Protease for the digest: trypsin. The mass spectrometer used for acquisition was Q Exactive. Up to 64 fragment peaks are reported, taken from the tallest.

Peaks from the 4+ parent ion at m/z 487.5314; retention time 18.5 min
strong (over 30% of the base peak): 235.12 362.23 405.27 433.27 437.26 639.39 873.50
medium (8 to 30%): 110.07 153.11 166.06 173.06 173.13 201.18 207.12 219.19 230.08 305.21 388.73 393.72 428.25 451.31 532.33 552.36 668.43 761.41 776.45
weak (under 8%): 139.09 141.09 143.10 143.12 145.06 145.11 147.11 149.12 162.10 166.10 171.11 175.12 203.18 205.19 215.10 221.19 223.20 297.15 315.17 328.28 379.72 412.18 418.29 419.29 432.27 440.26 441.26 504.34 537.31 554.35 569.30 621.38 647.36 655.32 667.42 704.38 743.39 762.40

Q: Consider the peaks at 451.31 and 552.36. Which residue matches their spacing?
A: The residue mass of threonine (T) is 101.05, which matches the gap of 101.05.

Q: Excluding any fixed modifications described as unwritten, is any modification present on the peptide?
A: Yes, this peptide has an iTRAQ 8-plex tag on the N-terminus and an iTRAQ 8-plex tag on K14.

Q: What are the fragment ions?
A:
- Imm-H, 110.07
- int AV-CO, 143.12
- int DG-CO, 145.06
- int AV, 171.11
- int DG, 173.06
- int PH-CO, 207.12
- int VD, 215.10
- int DGG, 230.08
- int PH, 235.12
- cleaved tag, 305.21
- int GGLS, 315.17
- b1, 362.23
- y4-H2O(2+), 379.72
- y4(2+), 388.73
- a2, 405.27
- y5-H2O(2+), 428.25
- b2, 433.27
- y5(2+), 437.26
- y1, 451.31
- a3, 504.34
- b3, 532.33
- y7(2+), 537.31
- y2, 552.36
- y3-H2O, 621.38
- y3, 639.39
- b4, 647.36
- b5, 704.38
- b6-H2O, 743.39
- b6, 761.41
- y4, 776.45
- y5, 873.50

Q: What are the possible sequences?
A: (+304.21)-GAVDGGLSIPHSTK(+304.21)
Match confidence: 99%

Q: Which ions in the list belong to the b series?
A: b1, b2, b3, b4, b5 and b6.

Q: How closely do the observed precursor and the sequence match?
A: theoretical_mz=487.5334; error=-4.2 ppm.